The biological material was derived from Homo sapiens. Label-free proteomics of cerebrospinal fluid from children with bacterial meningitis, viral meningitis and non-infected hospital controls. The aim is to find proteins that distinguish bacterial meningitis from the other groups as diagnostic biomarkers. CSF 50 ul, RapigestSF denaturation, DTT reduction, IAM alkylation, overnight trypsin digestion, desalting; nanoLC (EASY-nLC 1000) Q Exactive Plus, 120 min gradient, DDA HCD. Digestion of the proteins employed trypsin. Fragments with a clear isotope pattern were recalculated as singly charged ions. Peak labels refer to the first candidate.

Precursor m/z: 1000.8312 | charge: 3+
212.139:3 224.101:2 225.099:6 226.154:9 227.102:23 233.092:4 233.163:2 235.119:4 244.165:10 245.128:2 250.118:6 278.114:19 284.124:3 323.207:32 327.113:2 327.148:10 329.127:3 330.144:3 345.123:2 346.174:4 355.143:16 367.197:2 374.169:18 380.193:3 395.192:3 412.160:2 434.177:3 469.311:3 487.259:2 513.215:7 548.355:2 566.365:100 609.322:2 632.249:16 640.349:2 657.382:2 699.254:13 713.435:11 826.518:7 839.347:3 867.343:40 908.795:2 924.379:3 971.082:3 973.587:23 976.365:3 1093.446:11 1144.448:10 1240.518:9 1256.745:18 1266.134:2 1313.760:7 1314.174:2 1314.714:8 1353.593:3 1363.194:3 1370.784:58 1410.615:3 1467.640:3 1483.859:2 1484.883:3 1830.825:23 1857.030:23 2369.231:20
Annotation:
  244.165 y2
  469.311 y4
  566.365 y5
  713.435 y6
  826.518 y7
  973.587 y8
  1256.745 y11
  1313.760 y12
  657.382 y12^2
  1370.784 y13
  1483.859 y14
  1857.030 y17
  2369.231 y22
  278.114 b2
  632.249 b5
  976.365 b8
  1144.448 b10
  226.154 y2-H2O
  250.118 a2
  227.102 int. PE
  245.128 int. FP
  323.207 int. PPK
  327.113 int. C[Carbamidomethyl]PS-H2O
  329.127 int. C[Carbamidomethyl]PA
  345.123 int. C[Carbamidomethyl]PS
  355.143 int. PPC[Carbamidomethyl]
  374.169 int. PEF
  395.192 int. PAPE
  513.215 int. PSC[Carbamidomethyl]PA
  699.254 int. PPC[Carbamidomethyl]PSC[Carbamidomethyl]
Assignment: [Carbamidomethyl]-YGPPC[Carbamidomethyl]PSC[Carbamidomethyl]PAPEFLGGPSVFLFPPKPK (likely)
Observed mass: 2999.472 Da